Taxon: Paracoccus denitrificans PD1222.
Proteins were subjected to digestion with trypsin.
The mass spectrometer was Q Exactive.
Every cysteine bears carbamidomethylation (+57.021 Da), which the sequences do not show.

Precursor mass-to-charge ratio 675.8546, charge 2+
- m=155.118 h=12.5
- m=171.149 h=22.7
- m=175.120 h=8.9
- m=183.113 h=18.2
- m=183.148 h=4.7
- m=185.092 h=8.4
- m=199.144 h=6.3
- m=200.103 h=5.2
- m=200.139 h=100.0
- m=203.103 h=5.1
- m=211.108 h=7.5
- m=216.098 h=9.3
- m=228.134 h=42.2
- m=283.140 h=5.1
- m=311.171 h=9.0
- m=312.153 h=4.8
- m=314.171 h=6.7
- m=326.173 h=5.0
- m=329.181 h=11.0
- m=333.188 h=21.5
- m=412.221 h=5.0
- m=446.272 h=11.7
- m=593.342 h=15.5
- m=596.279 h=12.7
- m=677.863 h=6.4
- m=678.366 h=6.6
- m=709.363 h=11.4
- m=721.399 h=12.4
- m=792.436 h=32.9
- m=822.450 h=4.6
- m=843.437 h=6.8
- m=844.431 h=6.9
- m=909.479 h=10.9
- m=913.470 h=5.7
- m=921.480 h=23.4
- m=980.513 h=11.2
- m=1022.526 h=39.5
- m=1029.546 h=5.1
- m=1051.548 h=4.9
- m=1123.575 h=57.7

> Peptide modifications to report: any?
No reportable modification.

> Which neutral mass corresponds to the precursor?
1349.695 Da, obtained as 2 × (m/z − 1.00728).

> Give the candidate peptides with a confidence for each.
NLTTEAQFLGTR (99%)

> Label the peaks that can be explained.
y(1) 175.120, internal-TT-H2O 185.092, internal-AQ 200.103, a(2) 200.139, internal-TT 203.103, b(2)-NH3 211.108, b(2) 228.134, b(3)-H2O 311.171, b(3)-NH3 312.153, b(3) 329.181, y(3) 333.188, b(4)-H2O 412.221, y(4) 446.272, y(5) 593.342, y(6) 721.399, y(7) 792.436, y(8) 921.480, y(9) 1022.526, y(10) 1123.575

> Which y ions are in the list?
y1, y3, y4, y5, y6, y7, y8, y9 and y10.

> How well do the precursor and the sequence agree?
Compared with the calculated m/z (675.8542), the error amounts to +0.5 ppm.

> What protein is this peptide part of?
Import inner membrane translocase, subunit Tim44 (Pden_2786, A1B5S6), residues 136 to 147.

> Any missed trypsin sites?
The peptide contains none.